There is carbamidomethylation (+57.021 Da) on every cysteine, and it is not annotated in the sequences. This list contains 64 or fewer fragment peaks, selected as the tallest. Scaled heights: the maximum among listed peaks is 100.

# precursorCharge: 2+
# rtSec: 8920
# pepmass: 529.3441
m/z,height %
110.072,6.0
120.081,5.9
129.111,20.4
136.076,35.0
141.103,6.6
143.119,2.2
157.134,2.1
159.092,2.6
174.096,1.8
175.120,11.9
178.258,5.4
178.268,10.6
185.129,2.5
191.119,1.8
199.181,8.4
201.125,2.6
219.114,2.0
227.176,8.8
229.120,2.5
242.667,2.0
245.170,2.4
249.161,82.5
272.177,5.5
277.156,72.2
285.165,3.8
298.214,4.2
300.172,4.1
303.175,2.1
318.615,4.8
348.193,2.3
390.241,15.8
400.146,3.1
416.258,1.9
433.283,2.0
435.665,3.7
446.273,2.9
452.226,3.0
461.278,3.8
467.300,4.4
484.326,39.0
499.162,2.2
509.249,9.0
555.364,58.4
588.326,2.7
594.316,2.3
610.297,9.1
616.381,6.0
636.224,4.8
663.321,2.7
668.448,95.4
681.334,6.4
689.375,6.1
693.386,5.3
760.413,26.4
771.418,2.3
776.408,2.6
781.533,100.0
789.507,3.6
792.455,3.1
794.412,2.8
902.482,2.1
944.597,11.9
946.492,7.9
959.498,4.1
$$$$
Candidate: LYILAPLVR, probability 99%
Modifications: none | Elemental formula: C52H88N12O11 | Bond coverage: 6 of 8 | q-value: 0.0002 | Source protein: UvrABC system protein A (uvrA, Q2K8E5) | Protein positions: 151-159 | Taxon: Rhizobium etli | Order not shown by the fragments: P6-V8
Matched peaks: imm(Y) = 136.076 | int(LA-CO) = 157.134 | y1 = 175.120 | int(LA) = 185.129 | int(IL-CO) = 199.181 | int(IL) = 227.176 | y4^2 = 242.667 | a2 = 249.161 | b2 = 277.156 | int(ILA) = 298.214 | b3 = 390.241 | int(YILA) = 461.278 | y4-NH3 = 467.300 | y4 = 484.326 | y5 = 555.364 | y6 = 668.448 | y7 = 781.533 | y8 = 944.597
Looks chimeric with: IWATWNLR/2 at m/z 530.29, with b2 = 300.172 | y4 = 588.326 | y5 = 689.375 | y6 = 760.413 | y7 = 946.492

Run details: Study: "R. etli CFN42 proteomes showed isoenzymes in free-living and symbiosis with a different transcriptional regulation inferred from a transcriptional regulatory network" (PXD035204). The biological material was derived from Rhizobium etli CFN 42. Conditions of this sample: strain: CFN42; material: bacteroids from root nodules; setting: symbiosis with Phaseolus vulgaris; time: 18 days post-inoculation. Protease used: trypsin. Measured on LTQ (HCD).